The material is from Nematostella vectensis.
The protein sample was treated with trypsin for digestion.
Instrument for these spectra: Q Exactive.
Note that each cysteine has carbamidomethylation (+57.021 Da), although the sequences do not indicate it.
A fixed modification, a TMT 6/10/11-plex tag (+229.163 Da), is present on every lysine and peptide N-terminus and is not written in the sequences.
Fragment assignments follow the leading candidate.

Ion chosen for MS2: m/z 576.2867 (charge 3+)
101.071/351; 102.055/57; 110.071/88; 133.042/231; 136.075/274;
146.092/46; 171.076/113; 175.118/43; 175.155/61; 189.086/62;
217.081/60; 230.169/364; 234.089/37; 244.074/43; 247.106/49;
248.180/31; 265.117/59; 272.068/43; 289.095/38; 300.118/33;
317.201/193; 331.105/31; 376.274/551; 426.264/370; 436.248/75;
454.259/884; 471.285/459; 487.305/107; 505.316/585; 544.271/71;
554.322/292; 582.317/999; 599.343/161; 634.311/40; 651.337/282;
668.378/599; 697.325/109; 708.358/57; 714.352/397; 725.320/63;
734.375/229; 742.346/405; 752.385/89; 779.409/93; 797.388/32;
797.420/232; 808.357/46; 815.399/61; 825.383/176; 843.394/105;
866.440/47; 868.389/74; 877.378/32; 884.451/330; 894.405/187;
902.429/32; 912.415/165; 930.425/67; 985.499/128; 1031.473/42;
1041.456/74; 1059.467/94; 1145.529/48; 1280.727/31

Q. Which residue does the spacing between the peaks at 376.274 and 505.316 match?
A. Measured gap 129.042 versus residue mass 129.043: a match to glutamate (E).

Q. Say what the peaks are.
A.
| m/z | ion |
|---|---|
| 101.071 | immonium Q |
| 102.055 | immonium E |
| 110.071 | immonium H |
| 133.042 | immonium C(cam) |
| 136.075 | immonium Y |
| 171.076 | int(TS-H2O) |
| 189.086 | int(TS) |
| 217.081 | int(SE) |
| 230.169 | tag ion |
| 289.095 | int(QC) |
| 317.201 | b1 |
| 376.274 | y1 |
| 426.264 | a2 |
| 436.248 | b2-H2O |
| 454.259 | b2 |
| 487.305 | y2-H2O |
| 505.316 | y2 |
| 554.322 | a3 |
| 582.317 | b3 |
| 668.378 | y3 |
| 714.352 | a4 |
| 725.320 | b4-NH3 |
| 742.346 | b4 |
| 779.409 | y4-H2O |
| 797.420 | y4 |
| 815.399 | a5 |
| 825.383 | b5-H2O |
| 843.394 | b5 |
| 866.440 | y5-H2O |
| 884.451 | y5 |
| 902.429 | a6 |
| 912.415 | b6-H2O |
| 930.425 | b6 |
| 985.499 | y6 |
| 1031.473 | a7 |
| 1041.456 | b7-H2O |
| 1059.467 | b7 |
| 1145.529 | y7 |

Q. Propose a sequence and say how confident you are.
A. SHQCTSEYEK
Reliability: very high, 99%
Other possibilities: none in contention